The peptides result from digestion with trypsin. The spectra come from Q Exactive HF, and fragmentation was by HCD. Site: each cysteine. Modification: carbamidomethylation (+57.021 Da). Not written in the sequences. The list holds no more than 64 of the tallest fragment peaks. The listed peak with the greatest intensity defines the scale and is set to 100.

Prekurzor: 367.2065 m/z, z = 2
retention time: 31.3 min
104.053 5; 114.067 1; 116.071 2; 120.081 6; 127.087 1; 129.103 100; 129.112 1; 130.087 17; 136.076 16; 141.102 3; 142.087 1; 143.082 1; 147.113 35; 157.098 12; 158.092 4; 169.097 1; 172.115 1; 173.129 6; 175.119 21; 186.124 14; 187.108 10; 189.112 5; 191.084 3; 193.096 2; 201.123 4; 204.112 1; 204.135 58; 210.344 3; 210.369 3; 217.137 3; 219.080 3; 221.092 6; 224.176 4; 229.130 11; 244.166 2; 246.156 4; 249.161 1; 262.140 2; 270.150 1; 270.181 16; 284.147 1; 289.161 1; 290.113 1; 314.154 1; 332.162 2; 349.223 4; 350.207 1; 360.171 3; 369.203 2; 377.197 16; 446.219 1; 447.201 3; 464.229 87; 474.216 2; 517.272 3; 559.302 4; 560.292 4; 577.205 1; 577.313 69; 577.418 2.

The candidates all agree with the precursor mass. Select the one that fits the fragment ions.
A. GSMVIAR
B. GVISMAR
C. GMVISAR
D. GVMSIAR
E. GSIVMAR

Which one? B, GVISMAR.

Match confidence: confident
Fragment matches:
175.119	y1
246.156	y2
377.197	y3
464.229	y4
577.313	y5
289.161	y5++
157.098	b2
270.181	b3
158.092	y1-NH3
229.130	y2-NH3
360.171	y3-NH3
446.219	y4-H2O
447.201	y4-NH3
559.302	y5-H2O
560.292	y5-NH3
129.103	a2
173.129	int(IS-CO)
191.084	int(SM-CO)
201.123	int(IS)
219.080	int(SM)
314.154	int(ISM-H2O)
332.162	int(ISM)
104.053	imm M